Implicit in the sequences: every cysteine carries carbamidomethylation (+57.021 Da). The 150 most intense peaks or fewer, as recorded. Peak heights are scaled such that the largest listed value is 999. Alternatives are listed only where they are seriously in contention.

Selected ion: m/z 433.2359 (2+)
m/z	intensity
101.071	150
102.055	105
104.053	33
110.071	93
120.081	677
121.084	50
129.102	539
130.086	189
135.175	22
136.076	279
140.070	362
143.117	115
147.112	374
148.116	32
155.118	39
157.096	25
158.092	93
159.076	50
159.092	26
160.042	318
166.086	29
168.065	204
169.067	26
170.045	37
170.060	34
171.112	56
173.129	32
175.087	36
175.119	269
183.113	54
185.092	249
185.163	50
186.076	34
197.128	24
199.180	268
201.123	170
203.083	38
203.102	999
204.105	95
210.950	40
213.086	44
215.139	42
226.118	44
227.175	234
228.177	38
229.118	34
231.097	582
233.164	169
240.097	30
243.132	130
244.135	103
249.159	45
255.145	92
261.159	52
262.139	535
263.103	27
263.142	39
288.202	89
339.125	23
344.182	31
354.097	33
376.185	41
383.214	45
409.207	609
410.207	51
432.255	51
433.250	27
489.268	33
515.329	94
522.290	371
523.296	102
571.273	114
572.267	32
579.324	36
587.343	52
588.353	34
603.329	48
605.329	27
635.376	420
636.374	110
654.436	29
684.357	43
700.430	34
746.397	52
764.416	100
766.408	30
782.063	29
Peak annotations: a2 203.102, imm F 120.081, y3 409.207, b2 231.097, y1-18 129.102, y2 262.139, y5 635.376, y1 147.112, y4 522.290, int. LL-28 199.180, int. LL 227.175, y1-17 130.086, int. LF-28 233.164, int. EL 243.132, y5+i 636.374, imm E 102.055, y4+i 523.296, y6 764.416, a2+i 204.105, int. LF 261.159, y3+i 410.207, imm F+i 121.084, b2-18 213.086, int. EL-28 215.139, int. LFD 376.185, y2+i 263.142, int. LL+i 228.177, int. LLFD 489.268, y1+i 148.116, b3 344.182, int. FD 263.103
Call: TELLFDK
Certainty: 50%
Other candidates: TEILFDK [50%]
Leucine and isoleucine cannot be told apart here.

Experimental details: The protease used was trypsin. Mass spectrometer used: Q Exactive.